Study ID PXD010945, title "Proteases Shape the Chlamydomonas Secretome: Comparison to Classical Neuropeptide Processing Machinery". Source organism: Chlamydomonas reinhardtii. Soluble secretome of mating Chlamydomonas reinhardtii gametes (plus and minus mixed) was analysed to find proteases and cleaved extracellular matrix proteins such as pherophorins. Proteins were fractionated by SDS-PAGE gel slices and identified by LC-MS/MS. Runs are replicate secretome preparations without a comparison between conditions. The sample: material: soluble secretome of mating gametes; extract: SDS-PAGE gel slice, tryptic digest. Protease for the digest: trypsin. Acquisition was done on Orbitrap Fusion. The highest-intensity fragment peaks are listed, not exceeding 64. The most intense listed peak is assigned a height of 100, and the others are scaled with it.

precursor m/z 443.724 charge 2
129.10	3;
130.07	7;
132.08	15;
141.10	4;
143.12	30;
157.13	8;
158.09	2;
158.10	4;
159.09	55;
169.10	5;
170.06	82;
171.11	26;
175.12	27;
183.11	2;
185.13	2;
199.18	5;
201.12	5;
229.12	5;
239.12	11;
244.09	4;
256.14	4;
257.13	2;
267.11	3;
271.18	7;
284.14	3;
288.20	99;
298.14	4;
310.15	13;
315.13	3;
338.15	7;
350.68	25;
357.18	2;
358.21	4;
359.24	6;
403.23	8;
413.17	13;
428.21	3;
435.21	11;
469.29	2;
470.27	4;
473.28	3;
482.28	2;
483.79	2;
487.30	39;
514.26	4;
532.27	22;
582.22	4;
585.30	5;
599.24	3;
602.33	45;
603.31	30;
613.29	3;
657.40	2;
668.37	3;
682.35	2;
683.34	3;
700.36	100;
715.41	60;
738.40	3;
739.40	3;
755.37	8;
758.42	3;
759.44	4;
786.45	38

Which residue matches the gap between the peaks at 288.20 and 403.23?
It works out to 115.03, which fits aspartate (D) (residue mass 115.03).

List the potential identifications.
WPAEDIR
Confidence in the match: 99%

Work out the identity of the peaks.
  141.10 PA-CO internal
  158.09 y1-NH3
  159.09 imm(W)
  169.10 PA internal
  175.12 y1
  201.12 DI-CO internal
  229.12 DI internal
  256.14 a2
  271.18 y2-NH3
  284.14 b2
  288.20 y2
  298.14 PAE internal
  350.68 y6(2+)
  403.23 y3
  413.17 PAED internal
  435.21 p-NH3(2+)
  514.26 y4-H2O
  532.27 y4
  585.30 y5-H2O
  599.24 b5
  603.31 y5
  682.35 y6-H2O
  683.34 y6-NH3
  700.36 y6

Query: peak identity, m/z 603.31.
That's y5 at m/z 603.31, in other words the last 5 residues (AEDIR), charge 1+.